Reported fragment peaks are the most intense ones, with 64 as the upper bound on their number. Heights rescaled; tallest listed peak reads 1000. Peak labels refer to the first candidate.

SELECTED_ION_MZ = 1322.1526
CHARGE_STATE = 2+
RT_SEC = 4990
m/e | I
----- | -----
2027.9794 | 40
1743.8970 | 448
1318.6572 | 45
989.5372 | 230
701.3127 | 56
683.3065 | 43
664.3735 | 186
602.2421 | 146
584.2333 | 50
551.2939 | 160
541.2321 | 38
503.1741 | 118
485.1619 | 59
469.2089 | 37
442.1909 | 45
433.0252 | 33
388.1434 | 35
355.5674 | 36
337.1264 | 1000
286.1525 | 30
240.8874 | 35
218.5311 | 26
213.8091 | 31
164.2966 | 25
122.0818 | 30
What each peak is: 286.1525 y2-NH3; 388.1434 b4; 442.1909 internal TNPE; 485.1619 b5-H2O; 503.1741 b5; 551.2939 y4; 584.2333 b6-H2O; 602.2421 b6; 664.3735 y5; 683.3065 b7-H2O; 701.3127 b7; 989.5372 y8; 1318.6572 y11; 1743.8970 y15
Sequence: DSANDVVAQPVTQNTNPEVITFQR, 0.90
Calculated mass: 2642.2936 Da; Backbone bonds with an ion: 9 of 23; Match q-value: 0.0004; Measured neutral mass: 2642.291 Da

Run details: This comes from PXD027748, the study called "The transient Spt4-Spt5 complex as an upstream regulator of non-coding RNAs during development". Taxon: Paramecium tetraurelia. Experimental condition: material: whole-cell extract; time: beginning of sexual cycle (meiosis); medium: WGP medium, then starved; extract: anti-FLAG immunoprecipitate. Digest: trypsin. Spectra were acquired on Q Exactive.